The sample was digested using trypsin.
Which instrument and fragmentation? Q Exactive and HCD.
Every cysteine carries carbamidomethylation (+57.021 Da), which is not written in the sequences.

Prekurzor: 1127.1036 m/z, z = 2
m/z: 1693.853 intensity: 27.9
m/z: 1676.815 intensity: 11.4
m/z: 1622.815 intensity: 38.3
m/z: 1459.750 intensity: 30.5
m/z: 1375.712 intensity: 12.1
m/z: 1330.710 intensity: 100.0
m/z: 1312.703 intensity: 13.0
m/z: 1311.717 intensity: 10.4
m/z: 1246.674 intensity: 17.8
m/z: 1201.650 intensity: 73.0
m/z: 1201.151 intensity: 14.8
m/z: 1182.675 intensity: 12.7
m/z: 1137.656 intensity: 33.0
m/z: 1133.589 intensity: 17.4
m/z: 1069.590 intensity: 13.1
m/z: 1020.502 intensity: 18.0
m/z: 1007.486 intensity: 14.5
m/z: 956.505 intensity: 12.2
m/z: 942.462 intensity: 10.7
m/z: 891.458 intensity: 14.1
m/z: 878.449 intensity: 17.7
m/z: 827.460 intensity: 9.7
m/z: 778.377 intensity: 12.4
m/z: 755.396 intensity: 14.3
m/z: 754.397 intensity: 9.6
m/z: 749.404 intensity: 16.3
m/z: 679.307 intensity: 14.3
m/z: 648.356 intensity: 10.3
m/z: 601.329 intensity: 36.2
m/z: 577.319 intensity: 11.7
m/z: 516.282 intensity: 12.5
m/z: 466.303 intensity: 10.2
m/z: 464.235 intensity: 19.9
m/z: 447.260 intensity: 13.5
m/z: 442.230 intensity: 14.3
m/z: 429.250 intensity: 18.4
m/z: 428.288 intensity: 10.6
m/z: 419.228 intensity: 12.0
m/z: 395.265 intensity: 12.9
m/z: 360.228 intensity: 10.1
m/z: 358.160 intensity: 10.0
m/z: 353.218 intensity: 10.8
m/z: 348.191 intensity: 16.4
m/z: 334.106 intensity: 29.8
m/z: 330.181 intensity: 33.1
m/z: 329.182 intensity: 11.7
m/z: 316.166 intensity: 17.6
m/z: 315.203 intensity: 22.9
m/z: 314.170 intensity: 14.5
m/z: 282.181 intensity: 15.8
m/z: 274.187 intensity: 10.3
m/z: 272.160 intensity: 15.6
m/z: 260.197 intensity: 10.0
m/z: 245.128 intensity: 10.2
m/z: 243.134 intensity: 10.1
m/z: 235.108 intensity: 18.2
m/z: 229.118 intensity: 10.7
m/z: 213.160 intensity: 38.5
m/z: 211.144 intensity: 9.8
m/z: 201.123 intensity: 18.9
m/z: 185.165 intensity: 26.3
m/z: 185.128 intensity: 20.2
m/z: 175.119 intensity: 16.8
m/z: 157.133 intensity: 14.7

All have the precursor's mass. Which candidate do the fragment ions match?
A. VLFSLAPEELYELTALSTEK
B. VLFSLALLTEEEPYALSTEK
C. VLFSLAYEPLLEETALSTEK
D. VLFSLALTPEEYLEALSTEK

Result: C, VLFSLAYEPLLEETALSTEK. For the b and y ions, the match counts are 9 for A, 8 for B, 13 for C and 8 for D.

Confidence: 99%
Fragment annotation:
464.235 → y4
577.319 → y5
648.356 → y6
749.404 → y7
878.449 → y8
1007.486 → y9
1330.710 → y12
1459.750 → y13
1622.815 → y14
1693.853 → y15
213.160 → b2
360.228 → b3
447.260 → b4
1312.703 → y12-H2O
1676.815 → y15-NH3
429.250 → b4-H2O
185.165 → a2
272.160 → internal-SLA
330.181 → internal-LFS-H2O
348.191 → internal-LFS
419.228 → internal-FSLA